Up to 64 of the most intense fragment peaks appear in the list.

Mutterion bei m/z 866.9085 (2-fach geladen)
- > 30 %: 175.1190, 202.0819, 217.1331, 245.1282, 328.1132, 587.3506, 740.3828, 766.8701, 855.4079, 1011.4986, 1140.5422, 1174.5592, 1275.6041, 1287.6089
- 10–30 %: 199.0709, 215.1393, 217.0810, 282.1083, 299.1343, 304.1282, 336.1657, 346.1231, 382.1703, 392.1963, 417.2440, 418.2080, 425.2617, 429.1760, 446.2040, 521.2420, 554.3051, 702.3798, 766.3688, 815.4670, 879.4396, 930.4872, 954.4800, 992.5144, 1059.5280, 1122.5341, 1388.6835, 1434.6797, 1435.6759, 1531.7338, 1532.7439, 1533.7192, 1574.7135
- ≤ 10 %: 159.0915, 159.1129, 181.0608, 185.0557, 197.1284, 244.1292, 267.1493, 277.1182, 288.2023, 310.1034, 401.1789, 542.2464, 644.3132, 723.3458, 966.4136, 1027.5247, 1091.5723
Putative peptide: SNPFFEGVDWEHIR (prob. 99%)
Molecular formula: C80H109N21O23
Explained intensity: 65%
Bonds covered: 12 of 13
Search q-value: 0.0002
Protein match: non-specific serine/threonine protein kinase (Stk38, A0A8I6GKQ3)
Position in protein: 512-525
Protein's organism: Rattus norvegicus
Precursor neutral mass: 1731.802 Da
Order taken from the database: S1-N2
Peak labels: 1011.4986 y_8, 1287.6089 y_10, 217.1331 internal PF-28, 740.3828 y_5, 1140.5422 y_9, 245.1282 internal PF, 855.4079 y_6, 202.0819 b_2, 766.8701 y_12^2 13C, 175.1190 y_1, 425.2617 y_3, 1435.6759 y_11 13C, 766.3688 y_12^2, 1434.6797 y_11, 392.1963 internal PFF, 1532.7439 y_12 13C, 1531.7338 y_12, 299.1343 b_3, 954.4800 y_7, 1122.5341 y_9-18, 554.3051 y_4, 418.2080 a_4, 282.1083 b_3-17, 429.1760 b_4-17, 521.2420 internal PFFE, 446.2040 b_4, 401.1789 internal VDW, 644.3132 y_10^2, 288.2023 y_2, 277.1182 internal FE, 185.0557 b_2-17, 159.0915 immonium W

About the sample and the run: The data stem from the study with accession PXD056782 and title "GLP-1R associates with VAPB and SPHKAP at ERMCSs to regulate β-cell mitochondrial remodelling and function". The origin of the sample is Rattus norvegicus. Sample details: material: beta cell line (insulinoma cells); extract: anti-FLAG co-immunoprecipitate, on-bead tryptic digest. Proteins were cut into peptides with trypsin. The instrument in this experiment was Q Exactive; ions were fragmented by HCD.